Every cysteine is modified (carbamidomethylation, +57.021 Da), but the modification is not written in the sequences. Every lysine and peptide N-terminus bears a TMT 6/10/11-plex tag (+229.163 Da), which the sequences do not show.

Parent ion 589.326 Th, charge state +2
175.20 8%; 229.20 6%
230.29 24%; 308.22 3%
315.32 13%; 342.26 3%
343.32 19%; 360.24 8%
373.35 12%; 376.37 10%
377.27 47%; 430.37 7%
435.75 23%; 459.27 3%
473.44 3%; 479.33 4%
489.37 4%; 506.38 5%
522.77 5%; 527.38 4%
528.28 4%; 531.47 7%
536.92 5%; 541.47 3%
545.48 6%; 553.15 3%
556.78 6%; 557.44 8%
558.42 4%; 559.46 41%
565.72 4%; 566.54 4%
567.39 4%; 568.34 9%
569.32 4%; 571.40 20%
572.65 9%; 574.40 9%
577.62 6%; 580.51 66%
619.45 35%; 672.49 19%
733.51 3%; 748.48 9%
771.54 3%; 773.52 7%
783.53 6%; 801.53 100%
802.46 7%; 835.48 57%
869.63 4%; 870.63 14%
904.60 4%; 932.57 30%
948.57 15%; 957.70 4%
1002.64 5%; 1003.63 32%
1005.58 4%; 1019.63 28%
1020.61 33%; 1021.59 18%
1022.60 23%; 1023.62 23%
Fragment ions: y1 175.20; y2-17 229.20; a1 315.32; b1 343.32; y3-17 360.24; y3 377.27; b2 430.37; y4-17 489.37; y4 506.38; a3 531.47; b3-18 541.47; b3 559.46; parent-18(2+) 580.51; y5 619.45; b4 672.49; y6 748.48; a5 773.52; b5-18 783.53; b5 801.53; b5 13C 802.46; y7 835.48; a6 904.60; b6 932.57; b7 1003.63
Candidate: ISQ(+0.98)LEMAR
ID confidence: 99%
Formula: C47[13C]4H89N12[15N]O16S
Theoretical neutral mass: 1176.6375 Da
Intensity explained: 59%
Backbone bonds with an ion: 7 of 7
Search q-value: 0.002
From protein: Moesin (MSN, P26038)
Location: 428-435
Species: Homo sapiens
Observed mass: 1176.637 Da
Residues whose order the peaks leave open: none

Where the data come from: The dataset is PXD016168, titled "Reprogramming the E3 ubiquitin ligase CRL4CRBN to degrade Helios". Origin (species): Homo sapiens. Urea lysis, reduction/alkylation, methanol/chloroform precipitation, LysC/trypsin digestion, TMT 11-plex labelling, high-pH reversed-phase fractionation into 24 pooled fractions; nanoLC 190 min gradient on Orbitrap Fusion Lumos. Recorded for this sample: run type: fraction series; strain: Jurkat; material: cells; health: T-cell acute lymphoblastic leukemia cell line; time: 4 hours; tmt channels: vehicle (DMSO) x3, ALV1 1 µM, ALV2 1 µM; fraction: 13. Proteolysis was carried out with trypsin. The spectra come from Orbitrap Fusion Lumos, and fragmentation was by CID. MS2 resolution: low (0.5 m/z tolerance).